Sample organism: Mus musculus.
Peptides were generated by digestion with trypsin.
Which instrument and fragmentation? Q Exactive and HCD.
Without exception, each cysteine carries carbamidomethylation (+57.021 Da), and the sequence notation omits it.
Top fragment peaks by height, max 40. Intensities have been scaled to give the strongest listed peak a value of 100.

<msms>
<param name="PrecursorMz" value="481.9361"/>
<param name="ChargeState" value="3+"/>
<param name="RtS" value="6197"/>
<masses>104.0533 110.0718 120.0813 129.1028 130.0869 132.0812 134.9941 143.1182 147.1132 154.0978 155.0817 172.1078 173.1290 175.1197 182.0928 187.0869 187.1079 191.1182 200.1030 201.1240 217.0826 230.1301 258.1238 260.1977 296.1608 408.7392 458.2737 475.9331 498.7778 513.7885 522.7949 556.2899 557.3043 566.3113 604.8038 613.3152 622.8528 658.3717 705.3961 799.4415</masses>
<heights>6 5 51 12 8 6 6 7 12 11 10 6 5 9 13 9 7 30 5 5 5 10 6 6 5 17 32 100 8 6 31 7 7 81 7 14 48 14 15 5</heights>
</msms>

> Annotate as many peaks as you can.
y1 +R 175.1197, y7++ 408.7392, y8++ +V 458.2737, y9++ +E 522.7949, y10++ +S 566.3113, y11++ +L 622.8528, y12++ +A 658.3717, b2 +QA 200.1030, y7-NH3 799.4415, y9-H2O++ 513.7885, y10-H2O++ 557.3043, b2-H2O 182.0928, b3-NH3 296.1608, a2 172.1078, parent-H2O+++ 475.9331, internal LS-CO 173.1290, internal LS 201.1240, internal SE 217.0826

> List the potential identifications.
{"QALSEVTAALRER": "99%"}

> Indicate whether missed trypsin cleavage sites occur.
1, located after R11.